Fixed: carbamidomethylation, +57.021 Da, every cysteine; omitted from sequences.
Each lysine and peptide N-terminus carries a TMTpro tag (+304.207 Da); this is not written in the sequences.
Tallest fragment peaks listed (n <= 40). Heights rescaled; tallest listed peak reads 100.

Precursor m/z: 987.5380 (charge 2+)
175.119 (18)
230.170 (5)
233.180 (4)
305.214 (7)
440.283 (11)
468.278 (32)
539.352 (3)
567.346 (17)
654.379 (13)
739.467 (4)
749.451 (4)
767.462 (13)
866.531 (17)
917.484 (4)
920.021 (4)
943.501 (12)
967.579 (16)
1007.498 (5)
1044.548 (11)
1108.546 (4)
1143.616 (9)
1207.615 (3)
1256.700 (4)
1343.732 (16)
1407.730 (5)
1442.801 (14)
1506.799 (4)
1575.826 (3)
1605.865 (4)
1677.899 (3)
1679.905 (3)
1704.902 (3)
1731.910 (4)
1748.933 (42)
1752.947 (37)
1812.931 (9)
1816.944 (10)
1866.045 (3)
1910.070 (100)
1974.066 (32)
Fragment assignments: y1 175.119, y8 1007.498, y9 1108.546, y10 1207.615, y12 1407.730, y13 1506.799, b1 468.278, b2 567.346, b3 654.379, b4 767.462, b5 866.531, b6 967.579, y8-CH4SO 943.501, y9-CH4SO 1044.548, y10-CH4SO 1143.616, y11-CH4SO 1256.700, y12-CH4SO 1343.732, y13-CH4SO 1442.801, b4-H2O 749.451, a1 440.283, a2 539.352, a4 739.467, prec 1974.066, tag ion 305.214
Best match: YVSLVTPFLVNM[Oxidation]DR, firm, 99%
Mods: oxidation on M12
Theoretical neutral mass: 1973.0617 Da
Error: -0.1 ppm
Explained intensity: 53%
Backbone bonds with an ion: 7 of 13
Measured neutral mass: 1973.061 Da
Order not shown by the fragments: P7-D13

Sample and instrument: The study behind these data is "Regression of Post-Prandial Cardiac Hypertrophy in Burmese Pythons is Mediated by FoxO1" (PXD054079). Origin (species): Python bivittatus. Recorded for this sample: material: heart ventricle tissue; mixed: pooled feeding timepoints (TMT multiplex). For digestion, trypsin was used. Instrument | Q Exactive HF-X. The peak lists were processed by MaxQuant, which moves fragments of known charge to their 1+ m/z.